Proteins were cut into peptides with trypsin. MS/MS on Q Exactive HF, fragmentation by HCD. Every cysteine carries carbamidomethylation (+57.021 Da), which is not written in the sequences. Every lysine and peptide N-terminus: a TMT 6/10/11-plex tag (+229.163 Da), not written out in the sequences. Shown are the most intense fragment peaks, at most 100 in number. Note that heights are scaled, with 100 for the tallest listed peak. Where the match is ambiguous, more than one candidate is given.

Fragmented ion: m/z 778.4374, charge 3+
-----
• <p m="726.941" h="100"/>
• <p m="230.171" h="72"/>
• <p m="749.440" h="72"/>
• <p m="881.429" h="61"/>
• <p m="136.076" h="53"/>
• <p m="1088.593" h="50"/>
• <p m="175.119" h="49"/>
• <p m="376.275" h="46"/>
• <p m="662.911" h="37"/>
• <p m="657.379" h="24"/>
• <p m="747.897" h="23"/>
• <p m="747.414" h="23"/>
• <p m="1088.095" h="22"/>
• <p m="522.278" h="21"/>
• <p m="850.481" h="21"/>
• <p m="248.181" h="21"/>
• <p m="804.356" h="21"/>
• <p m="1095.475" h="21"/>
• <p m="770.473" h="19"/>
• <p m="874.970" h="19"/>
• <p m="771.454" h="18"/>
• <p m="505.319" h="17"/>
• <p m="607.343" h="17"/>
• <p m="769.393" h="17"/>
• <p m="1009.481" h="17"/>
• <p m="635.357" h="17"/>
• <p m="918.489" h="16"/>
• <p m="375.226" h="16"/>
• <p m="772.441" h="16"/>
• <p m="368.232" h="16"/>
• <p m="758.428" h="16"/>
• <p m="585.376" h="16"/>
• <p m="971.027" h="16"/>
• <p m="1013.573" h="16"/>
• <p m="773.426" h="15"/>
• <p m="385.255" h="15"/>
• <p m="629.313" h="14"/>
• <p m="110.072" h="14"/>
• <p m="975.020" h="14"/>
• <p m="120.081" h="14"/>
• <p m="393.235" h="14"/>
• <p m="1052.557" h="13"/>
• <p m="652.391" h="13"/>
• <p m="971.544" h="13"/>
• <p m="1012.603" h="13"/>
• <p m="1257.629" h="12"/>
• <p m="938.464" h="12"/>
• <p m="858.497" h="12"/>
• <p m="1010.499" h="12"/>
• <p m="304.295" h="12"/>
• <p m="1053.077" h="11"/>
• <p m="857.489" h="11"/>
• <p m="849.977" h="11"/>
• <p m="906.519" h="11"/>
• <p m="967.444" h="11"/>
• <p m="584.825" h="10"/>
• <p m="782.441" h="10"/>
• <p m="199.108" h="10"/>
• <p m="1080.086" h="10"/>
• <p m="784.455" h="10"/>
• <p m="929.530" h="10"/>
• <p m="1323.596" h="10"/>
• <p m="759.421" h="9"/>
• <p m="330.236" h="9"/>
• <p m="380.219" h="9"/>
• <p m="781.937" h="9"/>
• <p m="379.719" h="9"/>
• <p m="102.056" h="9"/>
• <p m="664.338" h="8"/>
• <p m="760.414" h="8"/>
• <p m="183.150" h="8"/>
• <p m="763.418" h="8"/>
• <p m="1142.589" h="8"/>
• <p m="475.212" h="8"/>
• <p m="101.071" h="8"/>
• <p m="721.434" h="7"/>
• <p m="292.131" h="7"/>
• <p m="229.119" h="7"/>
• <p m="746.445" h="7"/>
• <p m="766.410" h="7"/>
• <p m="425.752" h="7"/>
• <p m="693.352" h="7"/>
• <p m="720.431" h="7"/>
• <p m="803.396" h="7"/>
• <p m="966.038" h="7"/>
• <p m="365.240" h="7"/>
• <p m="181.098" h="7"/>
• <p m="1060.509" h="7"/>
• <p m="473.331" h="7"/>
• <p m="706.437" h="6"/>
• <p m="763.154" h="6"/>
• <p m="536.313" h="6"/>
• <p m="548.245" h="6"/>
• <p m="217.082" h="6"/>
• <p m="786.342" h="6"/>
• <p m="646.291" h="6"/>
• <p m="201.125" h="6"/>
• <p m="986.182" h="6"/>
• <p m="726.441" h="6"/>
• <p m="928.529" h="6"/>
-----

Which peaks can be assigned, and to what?
Imm-E 102.056
Imm-Y 136.076
y1 175.119
cleaved tag 230.171
a1 365.240
y3-NH3 368.232
y3 385.255
b1 393.235
b2 522.278
y5 585.376
b3 635.357
y10++ 662.911
y12++ 726.941
b4 766.410
prec-H2O+++ 772.441
b10-NH3++ 773.426
b10++ 781.937
b10++ 13C 782.441
y13++ 784.455
y14++ 849.977
y14++ 13C 850.481
b12++ 874.970
b5 881.429
y15++ 906.519
b13++ 918.489
y16++ 971.027
b14++ 975.020
b7 1009.481
b16++ 1080.086

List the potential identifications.
YEIMDGAPVKGESIPIR (confidence 99%)